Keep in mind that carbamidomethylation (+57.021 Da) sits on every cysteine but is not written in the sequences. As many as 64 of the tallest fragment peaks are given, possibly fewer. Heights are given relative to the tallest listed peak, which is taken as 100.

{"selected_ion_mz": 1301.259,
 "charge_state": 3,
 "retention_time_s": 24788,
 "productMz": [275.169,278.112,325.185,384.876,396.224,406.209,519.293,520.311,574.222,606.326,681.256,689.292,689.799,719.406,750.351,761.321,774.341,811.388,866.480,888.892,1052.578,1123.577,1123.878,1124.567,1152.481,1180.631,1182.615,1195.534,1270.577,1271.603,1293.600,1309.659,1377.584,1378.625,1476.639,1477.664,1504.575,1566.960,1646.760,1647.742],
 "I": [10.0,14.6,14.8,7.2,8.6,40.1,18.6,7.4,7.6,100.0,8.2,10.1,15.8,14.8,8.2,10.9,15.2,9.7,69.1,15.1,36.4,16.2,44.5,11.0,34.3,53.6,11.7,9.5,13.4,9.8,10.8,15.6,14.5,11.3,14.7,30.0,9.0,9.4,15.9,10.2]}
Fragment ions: [(275.169, "y2 +QK"), (406.209, "y3 +M"), (519.293, "y4 +L"), (606.326, "y5 +S"), (719.406, "y6 +I"), (866.480, "y7 +F"), (1052.578, "y9 +SV"), (1180.631, "y11 +GA"), (1309.659, "y12 +E"), (278.112, "b2 +NY"), (1152.481, "b9"), (1377.584, "b11 +PQ"), (689.292, "b11(2+)"), (1476.639, "b12 +V"), (774.341, "b13(2+) +A"), (1646.760, "b14 +V"), (1647.742, "y29-NH3(2+)"), (574.222, "b5-NH3"), (325.185, "int PQV"), (396.224, "int PQVA"), (761.321, "int PDTFHY"), (689.799, "b11(2+)+i")]
Interpretation: NYPDTFHYNPQVAVEITDEDDEEGASVFISLMQK 0.90
Modifications: none; Calculated mass: 3900.7676 Da; Explained intensity: 69%; Backbone bonds with an ion: 15 of 33; Protein match: Calpain-3 (TRIADDRAFT_63582, B3RJS5); Order not shown by the fragments: N1-Y2, P3-N9, P10-Q11, E15-E22, G24-A25, S26-V27, Q33-K34

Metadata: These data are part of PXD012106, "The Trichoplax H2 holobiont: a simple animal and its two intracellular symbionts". The sample was taken from Trichoplax sp. H2. Peptides were generated by digestion with trypsin. Instrument used: Q Exactive. Fragmentation used: HCD.